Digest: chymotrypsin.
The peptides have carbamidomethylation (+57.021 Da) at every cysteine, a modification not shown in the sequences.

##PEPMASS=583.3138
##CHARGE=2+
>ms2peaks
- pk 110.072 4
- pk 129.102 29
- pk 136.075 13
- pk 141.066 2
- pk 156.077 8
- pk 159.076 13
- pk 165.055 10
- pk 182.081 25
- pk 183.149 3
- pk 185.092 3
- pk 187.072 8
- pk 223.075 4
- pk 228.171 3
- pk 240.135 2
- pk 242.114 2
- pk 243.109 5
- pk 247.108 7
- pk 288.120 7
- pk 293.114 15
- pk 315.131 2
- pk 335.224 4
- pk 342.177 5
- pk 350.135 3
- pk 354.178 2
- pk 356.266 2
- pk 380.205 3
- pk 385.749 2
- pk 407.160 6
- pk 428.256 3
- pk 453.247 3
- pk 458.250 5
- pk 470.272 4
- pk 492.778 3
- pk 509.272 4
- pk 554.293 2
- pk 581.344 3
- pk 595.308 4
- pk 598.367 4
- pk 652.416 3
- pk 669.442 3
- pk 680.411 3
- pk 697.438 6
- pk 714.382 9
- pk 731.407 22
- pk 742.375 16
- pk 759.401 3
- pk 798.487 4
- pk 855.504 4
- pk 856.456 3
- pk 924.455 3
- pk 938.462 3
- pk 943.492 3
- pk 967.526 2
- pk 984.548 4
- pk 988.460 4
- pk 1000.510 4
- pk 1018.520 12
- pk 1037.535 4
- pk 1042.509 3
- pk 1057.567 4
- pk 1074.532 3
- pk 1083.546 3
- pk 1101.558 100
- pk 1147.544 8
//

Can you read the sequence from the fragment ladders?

Precursor (2+) at m/z 583.3138: neutral mass 1164.613 Da.

y ions in order from the C-terminus, measured from water plus a proton (19.018):
y1 182.081: +163.063 = Y
y? 938.462: +756.381 = a gap, not read here
y? 1037.535: +99.073 = V
Remaining mass between the last y ion and MH+: 128.09 = K

b series, read from the N-terminus, starting from a proton (1.007):
b2 228.171: +227.164 = a gap that fits K + V (order open)
b3 356.266: +128.095 = K
b5 598.367: +242.101 = a gap that fits N + Q (order open)
b6 697.438: +99.071 = V
b7 798.487: +101.049 = T
b8 855.504: +57.017 = G
b9 984.548: +129.044 = E
Spacing between the final b ion and MH+ minus water: 163.06 = Y

Putting the steps together: KVK<242.101>VTGEY. This is not a full sequence.

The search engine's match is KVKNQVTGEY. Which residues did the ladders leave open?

242.101 = NQ (calculated 242.102)
Calculated mass 1164.614 Da; observed 1164.613 Da.

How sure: secure, 99%
Annotated peaks:
182.081 y1
293.114 y2-H2O
136.075 imm Y
288.120 int(TGE)
697.438 b6
342.177 int(NQV)
984.548 b9
470.272 int(VKNQ)
798.487 b7
598.367 b5
1037.535 y9
855.504 b8
492.778 b9^2+
228.171 b2
938.462 y8
669.442 a6
680.411 b6-NH3
428.256 b8^2+
581.344 b5-NH3
350.135 y3-H2O
356.266 b3
967.526 b9-NH3